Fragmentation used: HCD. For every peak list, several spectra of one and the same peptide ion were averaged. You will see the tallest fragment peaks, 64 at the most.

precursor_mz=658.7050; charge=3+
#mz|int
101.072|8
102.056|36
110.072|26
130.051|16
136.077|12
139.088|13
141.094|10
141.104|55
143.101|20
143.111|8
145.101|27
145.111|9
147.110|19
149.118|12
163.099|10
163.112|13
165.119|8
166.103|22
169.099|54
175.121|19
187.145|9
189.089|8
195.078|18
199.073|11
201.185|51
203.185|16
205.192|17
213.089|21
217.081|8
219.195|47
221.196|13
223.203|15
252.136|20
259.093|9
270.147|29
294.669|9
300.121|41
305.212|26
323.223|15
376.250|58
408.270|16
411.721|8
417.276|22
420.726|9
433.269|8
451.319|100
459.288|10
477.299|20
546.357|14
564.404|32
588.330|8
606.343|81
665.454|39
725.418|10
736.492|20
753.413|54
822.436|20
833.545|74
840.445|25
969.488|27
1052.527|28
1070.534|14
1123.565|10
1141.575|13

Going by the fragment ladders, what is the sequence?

With m/z 658.7050 and charge 3+, the precursor has a neutral mass of 1973.093 Da.

With water plus a proton (19.018) as the starting point, the y ladder from the C-terminus reads:
y1 451.319: +432.301 = K(+304.21)
y2 564.404: +113.085 = L/I
y3 665.454: +101.050 = T
y4 736.492: +71.038 = A
y5 833.545: +97.053 = P
Delta (MH+ - last y): 1140.56 = an unresolved gap

Series: b; read from: N-terminus; start: a proton (1.007):
b1 376.250: +375.243 = A with the terminal +304.21
b2 477.299: +101.049 = T
b3 606.343: +129.044 = E
b4 753.413: +147.070 = F
b5 840.445: +87.032 = S
b6 969.488: +129.043 = E
b7 1070.534: +101.046 = T
b8 1141.575: +71.041 = A

[+304.2054]-ATEFSETAPATLK[+304.2054] is the matched peptide, and its calculated mass is 1973.093 Da. Telling L from I takes more than these masses.

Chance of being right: 0.99
Assignments: 451.319 y1; 564.404 y2; 665.454 y3; 736.492 y4; 833.545 y5; 417.276 y5++; 376.250 b1; 477.299 b2; 606.343 b3; 753.413 b4; 840.445 b5; 969.488 b6; 1070.534 b7; 1141.575 b8; 408.270 y5-H2O++; 459.288 b2-H2O; 588.330 b3-H2O; 822.436 b5-H2O; 1052.527 b7-H2O; 1123.565 b8-H2O; 725.418 a4; 141.104 internal AP-CO; 169.099 internal AP; 189.089 internal SE-CO; 199.073 internal SE-H2O; 217.081 internal SE; 252.136 internal TAP-H2O; 270.147 internal TAP; 102.056 imm. E; 305.212 cleaved tag